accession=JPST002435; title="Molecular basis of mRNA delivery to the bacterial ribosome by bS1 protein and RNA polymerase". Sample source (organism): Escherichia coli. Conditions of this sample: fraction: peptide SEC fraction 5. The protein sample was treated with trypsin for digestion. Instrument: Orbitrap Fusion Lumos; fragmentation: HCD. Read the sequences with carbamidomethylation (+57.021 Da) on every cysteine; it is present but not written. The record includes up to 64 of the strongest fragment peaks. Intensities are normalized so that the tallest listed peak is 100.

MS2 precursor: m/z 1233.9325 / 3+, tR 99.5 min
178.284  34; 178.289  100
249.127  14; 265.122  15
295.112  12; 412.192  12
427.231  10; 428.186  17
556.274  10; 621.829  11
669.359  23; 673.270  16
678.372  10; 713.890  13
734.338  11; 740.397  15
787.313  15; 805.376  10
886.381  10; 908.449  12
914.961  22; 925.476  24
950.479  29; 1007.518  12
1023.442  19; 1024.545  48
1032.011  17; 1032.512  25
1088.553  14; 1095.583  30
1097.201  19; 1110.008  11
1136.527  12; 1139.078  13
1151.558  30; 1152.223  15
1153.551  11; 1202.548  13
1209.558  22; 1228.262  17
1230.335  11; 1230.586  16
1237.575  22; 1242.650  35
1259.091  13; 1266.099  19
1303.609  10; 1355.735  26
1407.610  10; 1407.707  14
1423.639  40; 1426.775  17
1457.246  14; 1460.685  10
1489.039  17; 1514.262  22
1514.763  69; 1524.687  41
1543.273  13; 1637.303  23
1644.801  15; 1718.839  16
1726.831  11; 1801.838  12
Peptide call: LGGAQEIANAVAFLASDEAAYITGETLHVNGGM(+15.99)YMV
How sure: leaning
Close rivals: LGGAQEIANAVAFLASDEAAYITGETLHVNGGMYM(+15.99)V - doubtful
Observed mass: 3698.776 Da
Marked peaks (best match):
* 1514.763 = b30++ M+1
* 1024.545 = b11
* 1524.687 = y14
* 1423.639 = y13
* 1242.650 = b13
* 1095.583 = b12
* 1355.735 = b14
* 925.476 = b10
* 669.359 = b7
* 1514.262 = b30++
* 1237.575 = y11
* 1023.442 = y9
* 1426.775 = b15
* 1228.262 = prec-NH3+++
* 673.270 = y6
* 787.313 = y7
* 1644.801 = b33++
* 740.397 = b8
* 1407.707 = b28++
* 249.127 = y2
* 1457.246 = b29++
* 1136.527 = y10
* 1007.518 = b11-NH3
* 908.449 = b10-NH3
* 295.112 = internal YM
* 412.192 = y3
* 556.274 = b6
* 427.231 = b5
* 1460.685 = y14-CH4SO
* 886.381 = y8